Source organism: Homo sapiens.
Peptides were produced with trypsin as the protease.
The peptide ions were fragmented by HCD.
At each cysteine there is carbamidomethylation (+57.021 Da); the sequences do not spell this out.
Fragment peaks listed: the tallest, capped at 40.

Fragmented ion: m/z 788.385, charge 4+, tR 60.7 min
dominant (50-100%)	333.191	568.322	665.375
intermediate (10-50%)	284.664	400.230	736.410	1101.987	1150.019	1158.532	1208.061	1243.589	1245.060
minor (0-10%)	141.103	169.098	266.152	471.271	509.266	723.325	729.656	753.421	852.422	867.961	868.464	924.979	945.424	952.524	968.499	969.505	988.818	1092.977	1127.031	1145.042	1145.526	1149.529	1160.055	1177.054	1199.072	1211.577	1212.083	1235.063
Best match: STAQVHLDSM(ox)ESNTESRPESLVAPPAPAGR
Estimated probability: 90%
Modified residues: oxidation on M10
Molecular formula: C130H212N40O49S
Theoretical neutral mass: 3149.5048 Da
Share of listed intensity explained: 83%
Bond coverage: 12 of 29
Measured neutral mass: 3149.511 Da
Order not shown by the fragments: S1-D8, S9-E11, T14-R17, P18-S20, P27-R30
Peak labels: y7++ = 333.191, y7+ = 665.375, y6+ = 568.322, b23++ = 1243.589, b21++ = 1158.532, y8+ = 736.410, b22++ = 1208.061, y4+ = 400.230, y6++ = 284.664, b20++ = 1101.987, b21-NH3++ = 1150.019, y18++ = 924.979, b21-H2O++ = 1149.529, int AP = 169.098, b20-H2O++ = 1092.977, int AP-CO = 141.103, y17++ isotope = 868.464, y5+ = 471.271, b17++ = 945.424, b23-NH3++ = 1235.063, y19++ = 968.499, b8+ = 852.422, y17++ = 867.961, int APP = 266.152